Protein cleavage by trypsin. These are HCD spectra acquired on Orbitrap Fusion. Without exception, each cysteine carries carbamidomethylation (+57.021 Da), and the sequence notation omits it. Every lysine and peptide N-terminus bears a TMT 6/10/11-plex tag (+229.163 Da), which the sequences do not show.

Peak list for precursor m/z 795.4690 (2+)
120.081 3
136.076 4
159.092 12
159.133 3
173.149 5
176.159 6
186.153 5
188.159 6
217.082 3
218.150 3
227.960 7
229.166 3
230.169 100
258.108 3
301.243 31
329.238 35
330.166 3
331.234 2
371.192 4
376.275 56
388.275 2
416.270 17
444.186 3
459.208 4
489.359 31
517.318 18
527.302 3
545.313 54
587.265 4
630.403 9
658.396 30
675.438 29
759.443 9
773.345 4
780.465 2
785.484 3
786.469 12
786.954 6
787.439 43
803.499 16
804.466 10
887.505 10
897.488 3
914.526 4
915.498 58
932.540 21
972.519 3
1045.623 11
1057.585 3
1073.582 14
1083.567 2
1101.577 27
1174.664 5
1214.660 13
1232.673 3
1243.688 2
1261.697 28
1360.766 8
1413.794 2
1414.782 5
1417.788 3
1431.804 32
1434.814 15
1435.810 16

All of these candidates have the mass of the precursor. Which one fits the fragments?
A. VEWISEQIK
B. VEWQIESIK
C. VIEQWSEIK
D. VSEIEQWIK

VSEIEQWIK, candidate D.

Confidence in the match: 99%
Assigned peaks:
ion	m/z
y(1)+	376.275
y(2)+	489.359
y(3)+	675.438
y(4)+	803.499
y(5)+	932.540
y(6)+	1045.623
y(7)+	1174.664
y(8)+	1261.697
b(1)+	329.238
b(2)+	416.270
b(3)+	545.313
b(4)+	658.396
b(5)+	787.439
b(6)+	915.498
b(7)+	1101.577
b(8)+	1214.660
y(4)-H2O+	785.484
y(5)-H2O+	914.526
y(8)-H2O+	1243.688
b(3)-H2O+	527.302
b(6)-H2O+	897.488
b(7)-H2O+	1083.567
a(1)+	301.243
a(2)+	388.275
a(3)+	517.318
a(4)+	630.403
a(5)+	759.443
a(6)+	887.505
a(7)+	1073.582
p-H2O++	786.469
p-NH3++	786.954
internal-SE	217.082
internal-EQ	258.108
internal-SEI	330.166
internal-IEQ	371.192
internal-EQW	444.186
internal-SEIE	459.208
Imm-W	159.092
tag ion	230.169